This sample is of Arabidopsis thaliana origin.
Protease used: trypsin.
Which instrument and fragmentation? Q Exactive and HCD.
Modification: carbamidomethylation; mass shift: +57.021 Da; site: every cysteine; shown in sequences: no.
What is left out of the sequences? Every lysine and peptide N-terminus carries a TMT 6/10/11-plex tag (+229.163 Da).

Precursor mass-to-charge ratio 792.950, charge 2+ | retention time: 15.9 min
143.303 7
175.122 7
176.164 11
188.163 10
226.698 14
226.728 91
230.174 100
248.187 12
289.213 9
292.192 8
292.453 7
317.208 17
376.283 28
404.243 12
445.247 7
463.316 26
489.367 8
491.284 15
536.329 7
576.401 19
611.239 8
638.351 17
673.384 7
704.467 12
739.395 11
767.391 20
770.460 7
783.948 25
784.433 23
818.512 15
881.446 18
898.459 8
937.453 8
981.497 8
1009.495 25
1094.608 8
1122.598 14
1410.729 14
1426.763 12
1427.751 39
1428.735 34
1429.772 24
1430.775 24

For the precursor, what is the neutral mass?
1583.885 Da = 2 × (m/z − 1.00728).

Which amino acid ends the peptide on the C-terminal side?
It is lysine (K).

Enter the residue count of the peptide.
The peptide has 10 residues.

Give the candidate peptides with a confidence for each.
SSSFENQLSK
Est. probability: 99%
Alternatives: nothing close

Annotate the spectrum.
y(1) at 376.283, y(2) at 463.316, y(3) at 576.401, y(4) at 704.467, y(5) at 818.512, y(7) at 1094.608, b(1) at 317.208, b(2) at 404.243, b(3) at 491.284, b(4) at 638.351, b(5) at 767.391, b(6) at 881.446, b(7) at 1009.495, b(8) at 1122.598, a(1) at 289.213, a(5) at 739.395, a(7) at 981.497, parent-H2O²⁺ at 783.948, parent-NH3²⁺ at 784.433, whole tag at 230.174

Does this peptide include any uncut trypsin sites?
No, none.

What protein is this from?
Protochlorophyllide reductase C, chloroplastic (PORC, O48741), residues 370 to 379 (other genes whose proteins hold it: 1).

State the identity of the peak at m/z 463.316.
The m/z 463.316 peak is y(2), meaning the last 2 residues (SK), charge 1+.

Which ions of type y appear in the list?
y1, y2, y3, y4, y5 and y7.